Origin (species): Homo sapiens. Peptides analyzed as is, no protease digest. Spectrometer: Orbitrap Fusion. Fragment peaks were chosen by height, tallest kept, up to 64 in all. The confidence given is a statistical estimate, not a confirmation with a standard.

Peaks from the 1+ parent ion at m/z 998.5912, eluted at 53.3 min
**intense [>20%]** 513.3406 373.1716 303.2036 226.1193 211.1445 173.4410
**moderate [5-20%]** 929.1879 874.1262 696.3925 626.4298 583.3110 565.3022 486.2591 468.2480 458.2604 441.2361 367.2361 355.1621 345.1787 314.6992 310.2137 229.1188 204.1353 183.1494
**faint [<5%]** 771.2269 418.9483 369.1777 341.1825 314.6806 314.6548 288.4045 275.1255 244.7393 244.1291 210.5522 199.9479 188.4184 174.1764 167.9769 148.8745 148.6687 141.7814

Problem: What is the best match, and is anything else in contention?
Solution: GSVELPIVGK
Certainty: confident, 99%
Next best: -

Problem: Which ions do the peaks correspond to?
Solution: 183.1494: int LP-CO, 204.1353: y2, 211.1445: int LP, 229.1188: int VE, 244.1291: b3, 303.2036: y3, 310.2137: int PIV, 345.1787: a4, 367.2361: int PIVG, 373.1716: b4, 458.2604: a5, 468.2480: b5-H2O, 486.2591: b5, 513.3406: y5, 565.3022: b6-H2O, 583.3110: b6, 626.4298: y6, 696.3925: b7